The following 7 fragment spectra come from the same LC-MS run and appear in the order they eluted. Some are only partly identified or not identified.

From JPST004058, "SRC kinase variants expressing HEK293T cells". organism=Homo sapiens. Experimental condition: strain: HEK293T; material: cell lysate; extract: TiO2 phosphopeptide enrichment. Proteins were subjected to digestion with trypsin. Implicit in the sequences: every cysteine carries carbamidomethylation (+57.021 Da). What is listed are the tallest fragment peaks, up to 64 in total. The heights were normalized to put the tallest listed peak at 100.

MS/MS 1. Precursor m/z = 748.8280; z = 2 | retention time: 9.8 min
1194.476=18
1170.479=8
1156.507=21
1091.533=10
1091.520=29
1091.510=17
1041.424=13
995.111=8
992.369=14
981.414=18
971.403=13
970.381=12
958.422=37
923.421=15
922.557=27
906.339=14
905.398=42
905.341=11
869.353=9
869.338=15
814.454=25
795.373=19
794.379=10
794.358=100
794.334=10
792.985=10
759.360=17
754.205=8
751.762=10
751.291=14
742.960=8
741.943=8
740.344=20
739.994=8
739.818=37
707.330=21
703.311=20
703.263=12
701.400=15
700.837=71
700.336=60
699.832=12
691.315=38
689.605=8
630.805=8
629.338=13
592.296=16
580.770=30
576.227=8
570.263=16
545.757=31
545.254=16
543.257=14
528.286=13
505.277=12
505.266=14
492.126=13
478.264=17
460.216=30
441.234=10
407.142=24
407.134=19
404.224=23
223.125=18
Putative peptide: (pyro)-QKS(ph)PAQSDSTTQR (90%)
Source protein: AF4/FMR2 family member 4 (AFF4, Q9UHB7)
Measured neutral mass: 1495.641 Da
Order not fixed by the main ion series: Q1-S3, P4-Q6, Q12-R13
Fragment annotation: 794.36 = y7; 905.40 = y8-NH3; 739.82 = parent-H2O++; 545.76 = y10++; 404.22 = y3; 707.33 = y6; 407.13 = b3; 1194.48 = b11; 592.30 = y5; 992.37 = b9; 505.28 = y4; 699.83 = parent-H3PO4++; 905.34 = b8

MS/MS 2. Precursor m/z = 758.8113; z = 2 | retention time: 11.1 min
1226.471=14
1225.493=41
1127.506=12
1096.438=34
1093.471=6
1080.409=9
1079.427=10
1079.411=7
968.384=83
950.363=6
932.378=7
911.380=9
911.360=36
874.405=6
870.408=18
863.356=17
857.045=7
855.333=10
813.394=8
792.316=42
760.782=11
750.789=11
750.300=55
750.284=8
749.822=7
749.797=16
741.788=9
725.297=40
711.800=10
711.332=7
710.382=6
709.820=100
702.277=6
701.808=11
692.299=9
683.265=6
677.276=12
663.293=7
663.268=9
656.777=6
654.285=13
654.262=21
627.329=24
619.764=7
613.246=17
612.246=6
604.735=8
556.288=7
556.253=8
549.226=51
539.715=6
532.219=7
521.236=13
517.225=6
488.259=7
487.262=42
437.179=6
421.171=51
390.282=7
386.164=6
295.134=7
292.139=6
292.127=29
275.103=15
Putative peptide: YQEQGGEAS(ph)PQSR (99%)
Measured neutral mass: 1515.608 Da
Order not fixed by the main ion series: P10-R13
Fragment annotation: 709.82 = parent-H3PO4++; 968.38 = y9; 750.30 = parent-NH3++; 421.17 = b3; 549.23 = b4; 487.26 = y4; 792.32 = b7; 1225.49 = y11; 725.30 = y6; 911.36 = y8; 1096.44 = y10; 292.13 = b2; 627.33 = y6-H3PO4; 654.26 = y5; 870.41 = y9-H3PO4; 613.25 = y11++; 863.36 = b8; 749.80 = parent-H2O++; 275.10 = b2-NH3; 521.24 = a4; 1127.51 = y11-H3PO4; 677.28 = y12++; 1080.41 = y10-NH3 isotope; 663.27 = b6; 813.39 = y8-H3PO4; 604.74 = y11-NH3++; 1079.41 = y10-NH3; 932.38 = b9-H3PO4; 556.29 = y5-H3PO4; 386.16 = internal QEQ; 950.36 = y9-H2O; 539.72 = y10-H2O++

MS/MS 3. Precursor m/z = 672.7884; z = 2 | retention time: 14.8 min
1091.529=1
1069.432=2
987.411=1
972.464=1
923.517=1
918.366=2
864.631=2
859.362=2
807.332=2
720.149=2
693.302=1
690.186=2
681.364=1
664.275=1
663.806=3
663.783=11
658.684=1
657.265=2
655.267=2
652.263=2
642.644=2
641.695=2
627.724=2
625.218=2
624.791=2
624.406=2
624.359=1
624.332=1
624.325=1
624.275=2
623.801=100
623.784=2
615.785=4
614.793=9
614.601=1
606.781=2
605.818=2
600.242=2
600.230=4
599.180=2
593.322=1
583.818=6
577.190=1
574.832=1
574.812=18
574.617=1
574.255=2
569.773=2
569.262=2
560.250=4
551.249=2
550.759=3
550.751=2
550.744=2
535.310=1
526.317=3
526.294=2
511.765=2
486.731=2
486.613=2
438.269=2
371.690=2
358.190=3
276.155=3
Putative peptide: RS(ph)LTNS(ph)HLEK (60%); RSLT(ph)NS(ph)HLEK (35%)
Source protein: Sodium-coupled neutral amino acid symporter 1 (SLC38A1, Q9H2H9)
Measured neutral mass: 1343.562 Da
Fragment annotation (best match): 623.80 = parent-H3PO4++; 663.78 = parent-H2O++; 276.16 = y2; 551.25 = b9-H3PO4++ isotope; 807.33 = y6; 1069.43 = b8; 550.75 = b9-H3PO4++; 526.29 = y4; 664.28 = parent-NH3++; 693.30 = y5

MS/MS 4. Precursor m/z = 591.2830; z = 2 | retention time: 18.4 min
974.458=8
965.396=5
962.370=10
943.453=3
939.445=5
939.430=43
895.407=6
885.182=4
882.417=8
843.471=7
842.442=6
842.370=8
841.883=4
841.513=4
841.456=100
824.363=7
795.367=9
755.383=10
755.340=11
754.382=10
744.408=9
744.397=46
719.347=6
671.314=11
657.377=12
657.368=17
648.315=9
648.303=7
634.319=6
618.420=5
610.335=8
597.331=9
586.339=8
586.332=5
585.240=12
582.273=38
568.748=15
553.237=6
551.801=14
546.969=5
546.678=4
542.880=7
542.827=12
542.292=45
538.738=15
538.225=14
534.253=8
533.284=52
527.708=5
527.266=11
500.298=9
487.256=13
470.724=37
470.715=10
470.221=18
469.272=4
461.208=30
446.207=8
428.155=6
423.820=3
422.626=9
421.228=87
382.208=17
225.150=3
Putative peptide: ELPSAVS(ph)RDK (99%)
Source protein: Dynamin-1-like protein (DNM1L, O00429)
Measured neutral mass: 1180.551 Da
Order not fixed by the main ion series: E1-L2, A5-V6, S7-K10
Fragment annotation: 841.46 = y8-H3PO4; 421.23 = y8-H3PO4++; 744.40 = y7-H3PO4; 542.29 = parent-H3PO4++; 939.43 = y8; 582.27 = parent-H2O++; 461.21 = y8-H2O++; 470.22 = y8++; 657.37 = y6-H3PO4; 487.26 = y4-H3PO4; 585.24 = y4; 755.34 = y6; 597.33 = b6; 842.37 = y7; 824.36 = y7-H2O; 586.33 = y5-H3PO4

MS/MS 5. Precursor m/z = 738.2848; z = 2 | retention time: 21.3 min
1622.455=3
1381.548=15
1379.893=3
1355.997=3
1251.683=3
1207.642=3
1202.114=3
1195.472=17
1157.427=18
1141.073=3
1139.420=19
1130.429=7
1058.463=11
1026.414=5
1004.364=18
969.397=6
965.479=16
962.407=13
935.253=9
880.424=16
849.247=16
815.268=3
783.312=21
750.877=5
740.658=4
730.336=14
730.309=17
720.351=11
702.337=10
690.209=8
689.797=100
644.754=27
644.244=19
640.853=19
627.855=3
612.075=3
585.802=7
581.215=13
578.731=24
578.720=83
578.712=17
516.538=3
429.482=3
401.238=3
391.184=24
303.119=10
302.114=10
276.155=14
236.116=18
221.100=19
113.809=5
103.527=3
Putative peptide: TSMPS(ph)GDESIDEK (75%); TSMPSGDES(ph)IDEK (15%)
Source protein: DNA excision repair protein ERCC-6 (ERCC6, Q03468)
Measured neutral mass: 1474.555 Da
Fragment annotation (best match): 578.72 = y10++; 391.18 = y3; 1139.42 = y10-NH3; 644.24 = y11++; 276.16 = y2; 1058.46 = y10-H3PO4; 720.35 = y6; 302.11 = b3-H2O; 702.34 = y6-H2O

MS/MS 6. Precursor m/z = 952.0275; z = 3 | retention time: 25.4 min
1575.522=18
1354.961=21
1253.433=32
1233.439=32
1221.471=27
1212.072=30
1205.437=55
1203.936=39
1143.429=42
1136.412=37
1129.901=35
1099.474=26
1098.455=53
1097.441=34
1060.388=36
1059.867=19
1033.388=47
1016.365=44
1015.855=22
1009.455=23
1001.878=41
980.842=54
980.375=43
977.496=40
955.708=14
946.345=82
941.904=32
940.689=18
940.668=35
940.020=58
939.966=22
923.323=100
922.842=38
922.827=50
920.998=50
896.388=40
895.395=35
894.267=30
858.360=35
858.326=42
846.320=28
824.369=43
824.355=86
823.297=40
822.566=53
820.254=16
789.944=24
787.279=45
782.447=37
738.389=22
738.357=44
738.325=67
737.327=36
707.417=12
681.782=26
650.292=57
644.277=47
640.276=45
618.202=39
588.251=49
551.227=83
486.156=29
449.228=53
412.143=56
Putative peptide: RY(ph)EPYGMYSDDDANSDASSVCSER (40%); RYEPY(ph)GMYSDDDANSDASSVCSER (35%); RYEPYGMY(ph)SDDDANSDASSVCSER (15%)
Source protein: CLIP-associating protein 1 (CLASP1, Q7Z460)
Measured neutral mass: 2853.061 Da
Fragment annotation (best match): 923.32 = b15++ isotope; 824.36 = y7; 551.23 = y4; 946.35 = parent-NH3+++; 650.29 = y5; 922.83 = b15++; 1033.39 = y19++; 1016.37 = b17++ isotope; 1143.43 = b20-H2O++; 737.33 = y6; 895.40 = y8; 1097.44 = y10; 846.32 = b6; 1015.86 = b17++

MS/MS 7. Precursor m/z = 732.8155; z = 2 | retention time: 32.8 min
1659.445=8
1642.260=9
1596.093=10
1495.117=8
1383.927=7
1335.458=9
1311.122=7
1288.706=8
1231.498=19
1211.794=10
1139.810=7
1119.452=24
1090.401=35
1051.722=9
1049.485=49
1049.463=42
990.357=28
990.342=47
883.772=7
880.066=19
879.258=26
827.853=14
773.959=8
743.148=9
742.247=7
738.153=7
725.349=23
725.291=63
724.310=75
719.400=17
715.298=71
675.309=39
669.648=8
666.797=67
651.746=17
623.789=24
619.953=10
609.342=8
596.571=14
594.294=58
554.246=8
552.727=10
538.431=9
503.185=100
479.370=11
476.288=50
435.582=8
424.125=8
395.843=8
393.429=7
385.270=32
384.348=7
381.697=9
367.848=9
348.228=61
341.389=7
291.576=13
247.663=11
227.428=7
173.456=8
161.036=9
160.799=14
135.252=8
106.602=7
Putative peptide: DYHSY(ph)MLQISK (98%)
Source protein: STAGA complex 65 subunit gamma (SUPT7L, O94864)
Measured neutral mass: 1463.616 Da
Order not fixed by the main ion series: Y2-H3, M6-L7, Q8-I9, S10-K11
Fragment annotation: 503.19 = b4; 724.31 = parent-NH3++; 666.80 = y10-NH3++; 1049.49 = y8; 990.34 = b7; 675.31 = y10++; 1231.50 = b9; 719.40 = y6